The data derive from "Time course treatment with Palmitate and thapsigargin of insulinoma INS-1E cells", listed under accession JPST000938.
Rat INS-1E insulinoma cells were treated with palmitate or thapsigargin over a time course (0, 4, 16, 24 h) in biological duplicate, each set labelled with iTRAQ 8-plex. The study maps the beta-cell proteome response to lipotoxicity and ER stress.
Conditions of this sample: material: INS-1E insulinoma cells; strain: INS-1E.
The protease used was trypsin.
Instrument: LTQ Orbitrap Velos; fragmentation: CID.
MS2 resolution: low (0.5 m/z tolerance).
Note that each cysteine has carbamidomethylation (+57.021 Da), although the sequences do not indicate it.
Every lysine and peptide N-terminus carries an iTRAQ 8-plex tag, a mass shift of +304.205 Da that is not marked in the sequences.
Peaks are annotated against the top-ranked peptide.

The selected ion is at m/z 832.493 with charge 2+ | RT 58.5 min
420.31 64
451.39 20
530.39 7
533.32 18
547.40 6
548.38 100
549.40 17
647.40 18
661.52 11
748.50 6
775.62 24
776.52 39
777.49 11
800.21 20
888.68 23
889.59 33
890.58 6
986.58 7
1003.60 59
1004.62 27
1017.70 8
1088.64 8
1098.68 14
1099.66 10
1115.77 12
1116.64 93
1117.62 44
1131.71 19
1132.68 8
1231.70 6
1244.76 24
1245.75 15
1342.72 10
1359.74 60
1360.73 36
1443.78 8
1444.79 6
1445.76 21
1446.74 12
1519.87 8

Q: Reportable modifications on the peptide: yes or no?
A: No, nothing to report.

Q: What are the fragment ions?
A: y1 = 451.39, y2 = 548.38, y3 = 661.52, y4 = 775.62, y5 = 888.68, y6 = 1017.70, y7 = 1131.71, y8 = 1244.76, b1 = 420.31, b2 = 533.32, b3 = 647.40, b4 = 776.52, b5 = 889.59, b6 = 1003.60, b7 = 1116.64, y2-H2O = 530.39, b6-NH3 = 986.58, b7-H2O = 1098.68, a4 = 748.50, a7 = 1088.64, y2 13C = 549.40, b4 13C = 777.49, b5 13C = 890.58, b6 13C = 1004.62, b7 13C = 1117.62, y7 13C = 1132.68, y8 13C = 1245.75

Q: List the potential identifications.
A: DINELNLPK
Probability correct: 0.99